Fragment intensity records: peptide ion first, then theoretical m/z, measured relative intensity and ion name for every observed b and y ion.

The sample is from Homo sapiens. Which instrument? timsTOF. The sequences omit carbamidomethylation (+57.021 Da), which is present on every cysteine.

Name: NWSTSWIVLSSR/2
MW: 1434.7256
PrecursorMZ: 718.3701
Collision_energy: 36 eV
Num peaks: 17
262.151 28 y2
301.130 82 b2
349.183 63 y3
388.162 32 b3
462.267 56 y4
489.209 20 b4
561.336 87 y5
576.241 15 b5
674.420 71 y6
762.321 16 b6
860.499 17 y7
875.405 37 b7
947.531 56 y8
974.473 23 b8
1048.579 21 y9
1087.557 21 b9
1135.611 100 y10

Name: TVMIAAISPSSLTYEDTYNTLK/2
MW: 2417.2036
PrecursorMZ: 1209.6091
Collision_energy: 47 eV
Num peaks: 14
332.164 30 b3
475.287 57 y4
516.285 100 b5
587.322 82 b6
638.351 38 y5
700.406 41 b7
787.438 60 b8
854.425 26 y7
971.523 26 b10
983.468 54 y8
1146.531 29 y9
1247.579 44 y10
1272.687 47 b13
1631.780 40 y14

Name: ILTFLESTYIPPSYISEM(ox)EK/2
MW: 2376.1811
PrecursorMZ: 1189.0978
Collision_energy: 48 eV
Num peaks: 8
475.292 100 b4
717.418 38 b6
752.349 69 y6
1068.561 63 b9
1181.645 80 b10
1196.550 33 y10
1309.634 54 y11
1375.751 36 b12

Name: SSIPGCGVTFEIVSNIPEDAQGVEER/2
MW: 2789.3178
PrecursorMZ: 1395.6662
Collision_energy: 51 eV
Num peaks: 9
602.260 49 b6
717.353 100 y6
758.350 96 b8
788.390 84 y7
1006.466 64 b10
1129.512 69 y10
1135.509 81 b11
1347.661 59 b13
1661.820 38 b16

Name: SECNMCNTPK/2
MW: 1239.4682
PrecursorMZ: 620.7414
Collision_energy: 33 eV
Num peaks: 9
217.082 99 b2
244.166 38 y2
377.113 47 b3
459.256 49 y4
619.287 100 y5
622.196 83 b5
750.327 36 y6
864.370 95 y7
1024.401 27 y8

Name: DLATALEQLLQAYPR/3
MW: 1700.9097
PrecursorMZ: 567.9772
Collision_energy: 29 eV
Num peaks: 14
272.172 75 y2
300.155 45 b3
435.235 20 y3
472.240 72 b5
506.272 73 y4
615.846 77 y10^2
634.331 100 y5
714.367 44 b7
747.415 93 y6
842.425 33 b8
860.499 77 y7
955.509 41 b9
988.557 67 y8
1230.684 42 y10

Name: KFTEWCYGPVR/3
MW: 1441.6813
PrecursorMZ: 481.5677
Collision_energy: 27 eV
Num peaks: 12
214.634 39 y4^2
296.166 23 y5^2
371.240 37 y3
376.181 23 y6^2
428.262 47 y4
469.221 37 y7^2
506.261 21 b4
591.325 100 y5
692.340 11 b5
751.356 16 y6
852.371 19 b6
1015.434 23 b7

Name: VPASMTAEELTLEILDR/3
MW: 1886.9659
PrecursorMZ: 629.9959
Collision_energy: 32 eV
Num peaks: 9
379.724 100 y6^2
403.230 45 y3
516.314 60 y4
645.357 23 y5
758.441 50 y6
787.365 100 b8
859.488 31 y7
916.408 45 b9
1130.540 43 b11

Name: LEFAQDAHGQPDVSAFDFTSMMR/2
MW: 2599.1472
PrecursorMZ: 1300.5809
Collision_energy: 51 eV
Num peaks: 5
306.159 100 y2
772.348 86 y6
969.442 65 b9
1097.501 39 b10
1408.649 43 b13

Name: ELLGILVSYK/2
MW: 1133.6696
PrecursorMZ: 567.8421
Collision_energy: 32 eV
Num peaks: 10
243.134 25 b2
310.176 14 y2
397.208 21 y3
413.239 20 b4
496.277 53 y4
526.324 15 b5
609.361 21 y5
722.445 19 y6
779.466 100 y7
892.550 28 y8